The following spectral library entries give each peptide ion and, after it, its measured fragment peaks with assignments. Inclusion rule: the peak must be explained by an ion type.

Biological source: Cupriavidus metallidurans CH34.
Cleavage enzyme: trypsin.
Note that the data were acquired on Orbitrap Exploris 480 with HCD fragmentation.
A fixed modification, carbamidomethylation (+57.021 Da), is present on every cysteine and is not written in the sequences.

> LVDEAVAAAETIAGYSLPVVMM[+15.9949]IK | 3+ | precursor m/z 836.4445
1324.706 ... 15 y_12
1260.701 ... 11 y_12-64
1253.664 ... 27 y_11
1189.663 ... 18 y_11-64
1070.537 ... 12 b_11
1052.524 ... 19 b_11-18
1033.577 ... 22 y_9
946.548 ... 13 y_8
840.446 ... 18 b_9
833.462 ... 100 y_7
769.460 ... 64 y_7-64
698.376 ... 16 b_7
687.359 ... 11 PVVMM[+15.9949]I internal
637.341 ... 25 y_5
627.336 ... 20 b_6
573.345 ... 11 y_5-64
538.273 ... 24 y_4
528.266 ... 25 b_5
474.276 ... 13 y_4-64
417.235 ... 17 y_7^2
415.179 ... 18 VDEA internal
407.232 ... 14 y_3
316.113 ... 28 DEA internal
296.196 ... 17 PVV internal
245.076 ... 11 DE internal
213.160 ... 29 b_2
201.087 ... 11 EA internal
197.128 ... 23 PV internal
185.165 ... 51 a_2
185.130 ... 12 IA internal
Match probability: 95%